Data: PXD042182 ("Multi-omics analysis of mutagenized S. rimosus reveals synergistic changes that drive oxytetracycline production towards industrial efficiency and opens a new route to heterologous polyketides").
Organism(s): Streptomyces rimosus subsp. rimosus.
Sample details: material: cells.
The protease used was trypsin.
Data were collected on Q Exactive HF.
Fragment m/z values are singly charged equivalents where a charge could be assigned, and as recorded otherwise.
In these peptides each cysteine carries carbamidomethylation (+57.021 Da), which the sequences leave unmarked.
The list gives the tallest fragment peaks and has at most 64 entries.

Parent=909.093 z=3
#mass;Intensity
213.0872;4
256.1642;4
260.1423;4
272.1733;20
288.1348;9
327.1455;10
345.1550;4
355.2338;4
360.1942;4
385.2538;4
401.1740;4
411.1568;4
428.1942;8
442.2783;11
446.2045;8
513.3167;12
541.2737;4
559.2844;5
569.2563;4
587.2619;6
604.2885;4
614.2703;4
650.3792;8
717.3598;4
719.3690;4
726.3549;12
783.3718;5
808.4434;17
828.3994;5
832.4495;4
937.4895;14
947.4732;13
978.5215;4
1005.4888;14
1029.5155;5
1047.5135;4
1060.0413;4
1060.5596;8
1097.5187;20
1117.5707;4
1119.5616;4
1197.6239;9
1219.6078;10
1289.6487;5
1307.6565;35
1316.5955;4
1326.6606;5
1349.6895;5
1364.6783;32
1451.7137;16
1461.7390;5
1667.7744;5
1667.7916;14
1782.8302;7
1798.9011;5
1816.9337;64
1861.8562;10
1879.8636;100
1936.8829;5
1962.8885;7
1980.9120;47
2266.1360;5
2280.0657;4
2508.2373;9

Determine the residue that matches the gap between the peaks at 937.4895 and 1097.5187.
The match is cysteine (C) with carbamidomethylation: gap 160.0292, residue mass 160.0306.

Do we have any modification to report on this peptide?
The answer is no.

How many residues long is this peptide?
A total of 25 residues.

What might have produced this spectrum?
{"WTGTWITPDSESGPLCEGTHAGLPR": "99%"}

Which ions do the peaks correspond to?
213.0872 = internal PD; 260.1423 = a2; 272.1733 = y2; 288.1348 = b2; 327.1455 = b3-H2O; 345.1550 = b3; 385.2538 = y3; 428.1942 = b4-H2O; 442.2783 = y4; 446.2045 = b4; 513.3167 = y5; 614.2703 = b5-H2O; 650.3792 = y6; 717.3598 = y14-H2O²⁺; 726.3549 = y14²⁺; 808.4434 = y8; 828.3994 = b7-H2O; 937.4895 = y9; 1047.5135 = y20²⁺; 1097.5187 = y10; 1289.6487 = y12-H2O; 1307.6565 = y12; 1364.6783 = y13; 1451.7137 = y14; 1667.7744 = y16; 1782.8302 = y17; 1861.8562 = y18-H2O; 1879.8636 = y18; 1962.8885 = y19-H2O; 1980.9120 = y19; 2280.0657 = y21

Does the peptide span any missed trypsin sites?
There are none.

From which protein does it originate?
Uncharacterized protein (SRIMR7_41690, A0ABY3ZEV2), residues 246 to 270.